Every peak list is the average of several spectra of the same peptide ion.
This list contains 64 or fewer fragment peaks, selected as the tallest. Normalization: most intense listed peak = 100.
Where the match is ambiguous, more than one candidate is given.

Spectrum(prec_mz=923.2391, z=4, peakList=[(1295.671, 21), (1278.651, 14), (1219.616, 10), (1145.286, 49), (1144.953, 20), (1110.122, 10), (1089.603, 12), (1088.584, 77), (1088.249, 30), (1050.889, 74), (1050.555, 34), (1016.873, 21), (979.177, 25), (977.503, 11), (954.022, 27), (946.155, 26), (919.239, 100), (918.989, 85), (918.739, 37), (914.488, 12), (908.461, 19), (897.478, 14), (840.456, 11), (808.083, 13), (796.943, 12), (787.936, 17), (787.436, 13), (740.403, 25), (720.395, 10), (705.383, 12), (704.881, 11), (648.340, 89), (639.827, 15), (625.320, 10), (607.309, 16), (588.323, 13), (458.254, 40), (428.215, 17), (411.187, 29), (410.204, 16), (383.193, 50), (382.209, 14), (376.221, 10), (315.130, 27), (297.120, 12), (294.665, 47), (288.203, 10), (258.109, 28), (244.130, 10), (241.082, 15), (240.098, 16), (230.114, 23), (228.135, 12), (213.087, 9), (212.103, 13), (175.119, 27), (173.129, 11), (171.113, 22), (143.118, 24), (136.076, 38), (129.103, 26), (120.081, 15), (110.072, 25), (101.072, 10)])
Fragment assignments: 175.119 y1 +R; 588.323 y4 +RQE; 294.665 y4++; 458.254 y7++ +VID; 1295.671 y11; 648.340 y11++; 704.881 y12++ +I; 740.403 y13++ +A; 796.943 y14++ +L; 840.456 y15++ +S; 897.478 y16++ +N; 954.022 y17++ +I; 808.083 y21+++; 908.461 y24+++ +SVD; 946.155 y25+++ +L; 979.177 y26+++ +V; 1016.873 y27+++ +L; 1050.555 y28+++ +T; 1088.249 y29+++ +I; 1144.953 y31+++ +GI; 258.109 b2 +QE; 315.130 b3 +G; 428.215 b4 +I; 1278.651 y11-NH3; 639.827 y11-NH3++; 787.936 y14-H2O++; 240.098 b2-H2O; 241.082 b2-NH3; 297.120 b3-H2O; 410.204 b4-H2O; 411.187 b4-NH3; 625.320 b6-NH3; 101.072 a1; 230.114 a2; 918.739 precursor-H2O++++; 918.989 precursor-NH3++++; 143.118 internal GI-CO; 171.113 internal GI; 228.135 internal IN; 383.193 internal PADV; 705.383 y12++ 13C; 919.239 precursor-NH3++++ 13C; 1050.889 y28+++ 13C; 1088.584 y29+++ 13C; 1145.286 y31+++ 13C
Best candidate: QEGIITLVLSVDRDEDINSLAIPPADVIDRQER
Estimated confidence: 0.99
Other candidates: none
Modifications: none
Chemical formula: C158H265N45O56
Calculated monoisotopic mass: 3688.9272 Da
Cleavages seen: 19 of 32
Residues the ladder does not order: Q1-E2, S10-D12, R13-D16, P23-D26, V27-D29, R30-E32

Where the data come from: The sample analysed here came from Escherichia coli. The spectra were recorded with HCD fragmentation.